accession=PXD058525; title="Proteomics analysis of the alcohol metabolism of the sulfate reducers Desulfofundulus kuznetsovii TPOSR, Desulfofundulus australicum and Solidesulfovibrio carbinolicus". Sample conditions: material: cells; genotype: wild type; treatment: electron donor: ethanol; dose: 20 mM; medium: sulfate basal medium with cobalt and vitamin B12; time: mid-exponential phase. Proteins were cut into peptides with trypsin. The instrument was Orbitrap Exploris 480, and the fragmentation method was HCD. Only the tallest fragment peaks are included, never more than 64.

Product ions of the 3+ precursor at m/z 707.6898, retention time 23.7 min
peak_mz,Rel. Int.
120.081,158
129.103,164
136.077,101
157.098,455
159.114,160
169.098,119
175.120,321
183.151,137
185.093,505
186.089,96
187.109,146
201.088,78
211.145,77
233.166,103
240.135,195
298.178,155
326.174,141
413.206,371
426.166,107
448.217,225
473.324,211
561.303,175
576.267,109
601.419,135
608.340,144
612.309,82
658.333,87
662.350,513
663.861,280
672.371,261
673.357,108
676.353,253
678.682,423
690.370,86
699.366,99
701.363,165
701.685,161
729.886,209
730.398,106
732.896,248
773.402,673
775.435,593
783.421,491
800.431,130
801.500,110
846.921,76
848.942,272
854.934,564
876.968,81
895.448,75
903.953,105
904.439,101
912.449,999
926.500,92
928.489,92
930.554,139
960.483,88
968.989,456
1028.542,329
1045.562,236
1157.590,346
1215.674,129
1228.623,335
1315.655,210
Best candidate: SPLDYSDQGLDEAEKGIKR 0.99
Modifications: none
Calculated mass: 2120.0386 Da
Error: +4.2 ppm
Explained intensity: 55%
Cleavages seen: 13 of 18
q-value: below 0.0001
Source protein: Cysteine--tRNA ligase (cysS, A0A4P6HKR2)
Measured neutral mass: 2120.048 Da
Assigned peaks: 136.077 immonium Y, 157.098 a2, 175.120 y1, 183.151 PL-CO internal, 185.093 b2, 186.089 QG internal, 201.088 EA internal, 211.145 PL internal, 298.178 b3, 326.174 PLD internal, 413.206 b4, 473.324 y4, 576.267 b5, 601.419 y5, 608.340 y11++, 663.861 y12-NH3++, 672.371 y12++, 678.682 y18+++, 701.685 prec-H2O+++, 729.886 y13++, 773.402 y14++, 801.500 y7, 854.934 y15++, 912.449 y16++, 960.483 y17-NH3++, 968.989 y17++, 1028.542 y9-NH3, 1045.562 y9, 1215.674 y11